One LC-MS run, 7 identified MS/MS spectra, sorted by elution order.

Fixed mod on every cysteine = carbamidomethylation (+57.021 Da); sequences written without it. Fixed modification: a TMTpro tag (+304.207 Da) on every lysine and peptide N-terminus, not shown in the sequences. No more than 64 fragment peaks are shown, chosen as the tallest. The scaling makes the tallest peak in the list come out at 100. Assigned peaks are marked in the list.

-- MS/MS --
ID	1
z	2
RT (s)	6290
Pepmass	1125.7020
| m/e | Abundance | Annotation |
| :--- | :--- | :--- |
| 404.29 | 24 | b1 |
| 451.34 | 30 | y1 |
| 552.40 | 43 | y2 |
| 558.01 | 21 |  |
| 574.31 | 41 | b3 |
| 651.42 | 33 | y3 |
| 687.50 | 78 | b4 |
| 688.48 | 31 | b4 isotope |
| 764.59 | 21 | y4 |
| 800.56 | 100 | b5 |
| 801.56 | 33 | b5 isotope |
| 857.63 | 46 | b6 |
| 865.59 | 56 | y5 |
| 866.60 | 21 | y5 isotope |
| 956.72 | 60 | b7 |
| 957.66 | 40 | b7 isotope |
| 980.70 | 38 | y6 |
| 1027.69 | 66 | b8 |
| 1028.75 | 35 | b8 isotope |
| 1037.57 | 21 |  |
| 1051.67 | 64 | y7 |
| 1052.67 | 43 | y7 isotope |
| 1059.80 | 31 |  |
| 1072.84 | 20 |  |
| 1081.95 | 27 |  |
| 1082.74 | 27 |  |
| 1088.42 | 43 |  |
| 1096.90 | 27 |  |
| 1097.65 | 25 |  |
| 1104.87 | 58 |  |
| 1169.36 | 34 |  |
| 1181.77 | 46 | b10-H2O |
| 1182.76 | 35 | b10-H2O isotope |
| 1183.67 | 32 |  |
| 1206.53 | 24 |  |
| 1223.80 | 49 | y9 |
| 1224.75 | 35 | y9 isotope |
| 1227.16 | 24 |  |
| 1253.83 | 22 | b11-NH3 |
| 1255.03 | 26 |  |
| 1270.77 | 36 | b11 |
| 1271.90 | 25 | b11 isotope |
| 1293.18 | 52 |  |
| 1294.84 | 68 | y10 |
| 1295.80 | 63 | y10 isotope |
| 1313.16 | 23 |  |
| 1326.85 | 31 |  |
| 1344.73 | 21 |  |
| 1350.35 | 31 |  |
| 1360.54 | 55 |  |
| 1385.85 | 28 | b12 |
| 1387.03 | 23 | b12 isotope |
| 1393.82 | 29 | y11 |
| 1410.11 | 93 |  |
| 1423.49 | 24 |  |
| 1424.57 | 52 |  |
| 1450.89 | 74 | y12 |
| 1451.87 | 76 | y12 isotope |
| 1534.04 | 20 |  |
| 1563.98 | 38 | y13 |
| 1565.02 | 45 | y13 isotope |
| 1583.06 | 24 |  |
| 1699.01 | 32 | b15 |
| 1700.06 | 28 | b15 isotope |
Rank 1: VVALIGVATAADTLVTK
Est. probability: 99%
Modifications: only the fixed ones
Explained intensity: 66%
Backbone bonds with an ion: 14 of 16
Organism: Homo sapiens

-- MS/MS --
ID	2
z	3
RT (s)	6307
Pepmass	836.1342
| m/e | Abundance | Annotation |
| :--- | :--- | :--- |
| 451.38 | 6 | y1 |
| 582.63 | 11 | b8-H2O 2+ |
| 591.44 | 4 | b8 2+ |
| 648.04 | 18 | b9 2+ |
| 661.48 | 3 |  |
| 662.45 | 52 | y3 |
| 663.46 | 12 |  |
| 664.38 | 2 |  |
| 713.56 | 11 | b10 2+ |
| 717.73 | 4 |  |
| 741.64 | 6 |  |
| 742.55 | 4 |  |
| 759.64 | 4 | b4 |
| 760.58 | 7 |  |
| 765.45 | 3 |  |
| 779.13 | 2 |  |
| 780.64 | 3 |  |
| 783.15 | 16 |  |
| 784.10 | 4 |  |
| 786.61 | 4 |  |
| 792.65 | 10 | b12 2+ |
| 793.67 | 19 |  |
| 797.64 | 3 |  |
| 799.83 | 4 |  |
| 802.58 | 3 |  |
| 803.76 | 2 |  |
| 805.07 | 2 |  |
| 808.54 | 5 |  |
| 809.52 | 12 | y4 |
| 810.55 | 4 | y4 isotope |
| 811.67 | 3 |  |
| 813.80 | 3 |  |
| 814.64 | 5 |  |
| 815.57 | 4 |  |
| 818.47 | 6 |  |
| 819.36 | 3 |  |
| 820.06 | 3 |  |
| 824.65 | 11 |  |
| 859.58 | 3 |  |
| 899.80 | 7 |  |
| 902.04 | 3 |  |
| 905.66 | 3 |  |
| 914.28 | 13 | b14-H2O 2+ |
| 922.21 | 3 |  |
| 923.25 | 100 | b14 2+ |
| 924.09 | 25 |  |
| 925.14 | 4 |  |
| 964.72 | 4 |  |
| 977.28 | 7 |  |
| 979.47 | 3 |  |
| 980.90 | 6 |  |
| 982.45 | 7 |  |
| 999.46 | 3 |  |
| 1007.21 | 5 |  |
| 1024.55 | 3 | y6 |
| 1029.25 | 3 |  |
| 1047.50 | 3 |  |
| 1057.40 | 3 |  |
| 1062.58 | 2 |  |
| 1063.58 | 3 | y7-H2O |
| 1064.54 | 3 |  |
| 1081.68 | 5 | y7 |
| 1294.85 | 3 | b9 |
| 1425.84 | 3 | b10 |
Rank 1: ILDLSSTFLMGTNFPNK
Est. probability: 99%
Modifications: only the fixed ones
Explained intensity: 52%
Backbone bonds with an ion: 9 of 16
Organism: Homo sapiens

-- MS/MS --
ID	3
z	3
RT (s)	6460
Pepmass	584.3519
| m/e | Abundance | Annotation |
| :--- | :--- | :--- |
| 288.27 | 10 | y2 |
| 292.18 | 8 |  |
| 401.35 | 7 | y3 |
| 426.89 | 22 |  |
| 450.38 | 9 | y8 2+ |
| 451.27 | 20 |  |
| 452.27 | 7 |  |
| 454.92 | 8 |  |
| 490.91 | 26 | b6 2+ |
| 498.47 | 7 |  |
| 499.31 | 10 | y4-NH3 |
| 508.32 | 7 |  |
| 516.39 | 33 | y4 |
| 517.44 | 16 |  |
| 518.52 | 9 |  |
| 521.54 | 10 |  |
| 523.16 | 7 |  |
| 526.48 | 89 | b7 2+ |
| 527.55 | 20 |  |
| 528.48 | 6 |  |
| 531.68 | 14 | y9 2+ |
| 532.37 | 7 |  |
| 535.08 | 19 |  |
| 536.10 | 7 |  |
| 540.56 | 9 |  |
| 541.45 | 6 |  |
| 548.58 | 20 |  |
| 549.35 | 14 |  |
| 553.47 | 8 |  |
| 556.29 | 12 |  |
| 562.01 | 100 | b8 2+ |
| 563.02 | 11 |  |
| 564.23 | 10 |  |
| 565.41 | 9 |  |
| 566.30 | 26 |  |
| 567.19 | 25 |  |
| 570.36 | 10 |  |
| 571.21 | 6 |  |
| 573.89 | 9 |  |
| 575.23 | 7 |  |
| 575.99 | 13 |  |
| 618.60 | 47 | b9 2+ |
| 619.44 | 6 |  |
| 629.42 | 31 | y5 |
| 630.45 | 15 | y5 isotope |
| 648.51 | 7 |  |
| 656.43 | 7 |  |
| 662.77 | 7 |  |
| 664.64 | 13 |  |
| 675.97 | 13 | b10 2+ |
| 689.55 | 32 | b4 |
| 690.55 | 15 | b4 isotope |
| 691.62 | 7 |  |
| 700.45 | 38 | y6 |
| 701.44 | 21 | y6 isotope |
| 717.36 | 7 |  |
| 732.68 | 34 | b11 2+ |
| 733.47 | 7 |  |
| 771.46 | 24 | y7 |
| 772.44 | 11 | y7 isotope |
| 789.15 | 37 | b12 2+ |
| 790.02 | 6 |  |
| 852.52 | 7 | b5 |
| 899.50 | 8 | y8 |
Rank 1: VVSVYQAALDLLR
Est. probability: 99%
Modifications: only the fixed ones
Explained intensity: 59%
Backbone bonds with an ion: 9 of 12
Organism: Homo sapiens

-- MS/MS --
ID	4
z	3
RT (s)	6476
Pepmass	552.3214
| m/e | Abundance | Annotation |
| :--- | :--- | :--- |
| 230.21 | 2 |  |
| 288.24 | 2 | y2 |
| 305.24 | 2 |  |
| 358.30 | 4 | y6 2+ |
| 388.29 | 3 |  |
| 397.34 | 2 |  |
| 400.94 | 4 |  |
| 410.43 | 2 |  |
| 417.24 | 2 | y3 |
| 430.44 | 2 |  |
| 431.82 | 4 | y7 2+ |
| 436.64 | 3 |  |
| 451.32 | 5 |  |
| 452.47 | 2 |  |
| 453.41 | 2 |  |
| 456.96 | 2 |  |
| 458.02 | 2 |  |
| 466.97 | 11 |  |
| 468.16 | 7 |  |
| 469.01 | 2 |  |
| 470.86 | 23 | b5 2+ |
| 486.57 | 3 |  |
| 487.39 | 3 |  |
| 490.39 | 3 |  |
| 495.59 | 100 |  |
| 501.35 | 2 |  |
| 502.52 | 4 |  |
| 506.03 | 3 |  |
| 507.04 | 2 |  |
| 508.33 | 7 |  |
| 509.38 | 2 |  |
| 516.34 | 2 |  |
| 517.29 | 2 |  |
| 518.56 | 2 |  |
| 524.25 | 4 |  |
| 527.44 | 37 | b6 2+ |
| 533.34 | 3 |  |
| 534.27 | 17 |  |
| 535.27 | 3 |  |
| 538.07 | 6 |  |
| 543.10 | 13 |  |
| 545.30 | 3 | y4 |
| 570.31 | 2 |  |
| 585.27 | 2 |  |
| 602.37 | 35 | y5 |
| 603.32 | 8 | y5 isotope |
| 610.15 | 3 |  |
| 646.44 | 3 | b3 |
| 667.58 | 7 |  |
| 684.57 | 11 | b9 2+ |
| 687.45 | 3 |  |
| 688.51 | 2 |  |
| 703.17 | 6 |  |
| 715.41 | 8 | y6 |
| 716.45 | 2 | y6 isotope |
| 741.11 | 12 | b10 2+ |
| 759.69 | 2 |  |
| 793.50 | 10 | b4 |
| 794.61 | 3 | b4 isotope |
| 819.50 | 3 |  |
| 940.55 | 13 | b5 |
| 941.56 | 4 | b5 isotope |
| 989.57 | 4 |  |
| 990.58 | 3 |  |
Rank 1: LLDFFLGQEIR
Est. probability: 99%
Modifications: only the fixed ones
Explained intensity: 40%
Backbone bonds with an ion: 8 of 10
Organism: Homo sapiens

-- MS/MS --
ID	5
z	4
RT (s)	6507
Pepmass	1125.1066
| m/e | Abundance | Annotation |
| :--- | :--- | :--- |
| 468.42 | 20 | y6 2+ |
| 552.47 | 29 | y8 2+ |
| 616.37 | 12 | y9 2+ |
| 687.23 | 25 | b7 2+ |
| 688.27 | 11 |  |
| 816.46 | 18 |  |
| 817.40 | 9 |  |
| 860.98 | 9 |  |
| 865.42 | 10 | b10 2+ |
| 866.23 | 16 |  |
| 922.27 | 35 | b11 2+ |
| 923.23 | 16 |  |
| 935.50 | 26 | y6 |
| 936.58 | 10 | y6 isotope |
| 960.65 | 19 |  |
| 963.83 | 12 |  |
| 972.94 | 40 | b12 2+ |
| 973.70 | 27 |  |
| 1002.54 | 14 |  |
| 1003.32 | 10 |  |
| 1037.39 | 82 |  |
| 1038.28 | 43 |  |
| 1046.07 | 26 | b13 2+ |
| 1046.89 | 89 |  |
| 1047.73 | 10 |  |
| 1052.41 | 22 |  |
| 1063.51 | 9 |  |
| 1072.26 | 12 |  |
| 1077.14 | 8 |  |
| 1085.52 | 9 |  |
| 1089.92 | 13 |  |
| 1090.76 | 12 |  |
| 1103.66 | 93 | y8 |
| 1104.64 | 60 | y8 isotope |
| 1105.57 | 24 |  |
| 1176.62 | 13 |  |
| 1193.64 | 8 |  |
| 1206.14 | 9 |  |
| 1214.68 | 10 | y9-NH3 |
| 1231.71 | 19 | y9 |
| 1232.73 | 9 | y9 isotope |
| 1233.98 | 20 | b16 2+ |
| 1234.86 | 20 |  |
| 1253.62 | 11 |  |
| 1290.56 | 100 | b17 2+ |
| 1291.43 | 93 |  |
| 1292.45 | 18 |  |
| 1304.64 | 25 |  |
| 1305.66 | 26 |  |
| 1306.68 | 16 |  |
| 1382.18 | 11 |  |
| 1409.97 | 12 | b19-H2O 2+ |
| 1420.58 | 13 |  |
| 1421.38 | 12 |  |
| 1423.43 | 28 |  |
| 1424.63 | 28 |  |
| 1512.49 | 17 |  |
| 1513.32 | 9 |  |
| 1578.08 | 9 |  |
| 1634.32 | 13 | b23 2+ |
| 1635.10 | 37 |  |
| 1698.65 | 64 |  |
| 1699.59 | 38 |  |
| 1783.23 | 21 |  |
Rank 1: KLGSNTYPFLLTFPDYLPCSVMLQPAPQDSGK
Est. probability: 90%
Modifications: only the fixed ones
Explained intensity: 36%
Backbone bonds with an ion: 10 of 31
Organism: Homo sapiens

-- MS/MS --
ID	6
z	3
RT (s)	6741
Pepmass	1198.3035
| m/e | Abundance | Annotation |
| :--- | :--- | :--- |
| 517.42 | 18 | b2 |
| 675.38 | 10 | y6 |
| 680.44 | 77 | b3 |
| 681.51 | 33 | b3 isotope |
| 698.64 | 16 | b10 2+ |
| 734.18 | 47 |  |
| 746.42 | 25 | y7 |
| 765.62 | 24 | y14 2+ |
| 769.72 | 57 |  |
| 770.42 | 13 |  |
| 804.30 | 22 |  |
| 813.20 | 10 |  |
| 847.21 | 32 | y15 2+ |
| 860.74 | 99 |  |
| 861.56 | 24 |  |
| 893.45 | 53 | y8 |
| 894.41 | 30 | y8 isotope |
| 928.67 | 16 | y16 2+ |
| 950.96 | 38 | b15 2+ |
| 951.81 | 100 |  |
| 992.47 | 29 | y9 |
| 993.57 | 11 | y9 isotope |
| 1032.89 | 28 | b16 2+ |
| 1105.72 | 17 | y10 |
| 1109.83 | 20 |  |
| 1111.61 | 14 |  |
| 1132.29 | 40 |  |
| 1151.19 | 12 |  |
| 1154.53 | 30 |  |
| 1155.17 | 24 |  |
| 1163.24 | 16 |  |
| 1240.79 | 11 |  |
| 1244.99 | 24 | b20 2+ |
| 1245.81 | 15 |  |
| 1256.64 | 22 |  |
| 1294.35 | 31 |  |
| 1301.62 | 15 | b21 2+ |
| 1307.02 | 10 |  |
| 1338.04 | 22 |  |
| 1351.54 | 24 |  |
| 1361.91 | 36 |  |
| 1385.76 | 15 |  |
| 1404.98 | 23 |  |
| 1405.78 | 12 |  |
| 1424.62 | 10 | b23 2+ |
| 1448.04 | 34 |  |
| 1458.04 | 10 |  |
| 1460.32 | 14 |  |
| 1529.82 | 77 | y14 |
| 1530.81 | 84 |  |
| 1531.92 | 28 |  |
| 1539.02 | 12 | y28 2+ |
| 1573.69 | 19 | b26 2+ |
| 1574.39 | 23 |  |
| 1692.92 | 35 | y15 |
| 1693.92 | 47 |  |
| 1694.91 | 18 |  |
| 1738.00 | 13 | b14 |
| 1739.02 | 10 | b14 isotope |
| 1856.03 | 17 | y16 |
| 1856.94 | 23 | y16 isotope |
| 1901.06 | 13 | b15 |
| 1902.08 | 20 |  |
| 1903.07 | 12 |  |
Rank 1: LVYPPGFM[+15.9949]GLAASLYYPQQAIVFAQVSGER
Est. probability: 90%
Modifications: oxidation on M8
Explained intensity: 41%
Backbone bonds with an ion: 12 of 29
Organism: Homo sapiens

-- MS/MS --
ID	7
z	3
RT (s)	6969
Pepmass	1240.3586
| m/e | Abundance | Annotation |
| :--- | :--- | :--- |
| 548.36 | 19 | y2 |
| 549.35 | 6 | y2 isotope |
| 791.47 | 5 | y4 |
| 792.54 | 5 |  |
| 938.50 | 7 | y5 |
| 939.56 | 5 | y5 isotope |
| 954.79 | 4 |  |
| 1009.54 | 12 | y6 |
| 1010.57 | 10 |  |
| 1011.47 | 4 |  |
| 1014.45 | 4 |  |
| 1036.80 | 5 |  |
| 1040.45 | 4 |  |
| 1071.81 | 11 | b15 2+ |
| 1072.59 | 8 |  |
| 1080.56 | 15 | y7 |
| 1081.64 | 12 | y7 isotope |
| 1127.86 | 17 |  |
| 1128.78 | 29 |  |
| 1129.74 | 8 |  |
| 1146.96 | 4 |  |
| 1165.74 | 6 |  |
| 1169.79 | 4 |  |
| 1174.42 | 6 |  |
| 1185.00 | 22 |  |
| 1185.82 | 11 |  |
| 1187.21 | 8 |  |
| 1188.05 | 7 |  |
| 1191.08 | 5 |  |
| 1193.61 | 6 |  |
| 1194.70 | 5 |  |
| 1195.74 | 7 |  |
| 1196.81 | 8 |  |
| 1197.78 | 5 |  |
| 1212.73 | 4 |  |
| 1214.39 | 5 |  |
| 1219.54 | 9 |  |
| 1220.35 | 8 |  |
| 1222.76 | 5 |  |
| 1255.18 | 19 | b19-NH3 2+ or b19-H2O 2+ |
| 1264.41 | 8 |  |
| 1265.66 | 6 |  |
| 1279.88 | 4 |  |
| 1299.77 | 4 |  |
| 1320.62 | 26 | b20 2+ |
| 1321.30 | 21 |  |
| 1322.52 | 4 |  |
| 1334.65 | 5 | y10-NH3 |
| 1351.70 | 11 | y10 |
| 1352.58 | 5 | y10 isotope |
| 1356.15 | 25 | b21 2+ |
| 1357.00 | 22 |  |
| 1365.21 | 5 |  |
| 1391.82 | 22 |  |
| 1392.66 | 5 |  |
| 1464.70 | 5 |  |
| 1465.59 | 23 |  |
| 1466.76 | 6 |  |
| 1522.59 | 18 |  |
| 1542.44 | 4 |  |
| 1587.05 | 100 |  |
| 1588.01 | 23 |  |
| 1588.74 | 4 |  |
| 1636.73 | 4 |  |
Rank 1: SGEKPLLGGSLMEYAILSAIAAM[+15.9949]NEPK
Est. probability: 99%
Modifications: oxidation on M23
Explained intensity: 26%
Backbone bonds with an ion: 7 of 26
Organism: Homo sapiens

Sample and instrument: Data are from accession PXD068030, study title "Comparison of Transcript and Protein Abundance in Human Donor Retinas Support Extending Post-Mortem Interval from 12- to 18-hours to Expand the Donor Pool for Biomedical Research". Biological source: Homo sapiens. The sample: material: retina (macular punch inferior to fovea); mixed in multiplex: post-mortem interval 12 h and 18 h, 7 donors; fraction: high pH fraction 40% acetonitrile. The proteins had been digested by trypsin. Data were collected with CID fragmentation on Orbitrap Eclipse. Fragment tolerance: 0.5 m/z.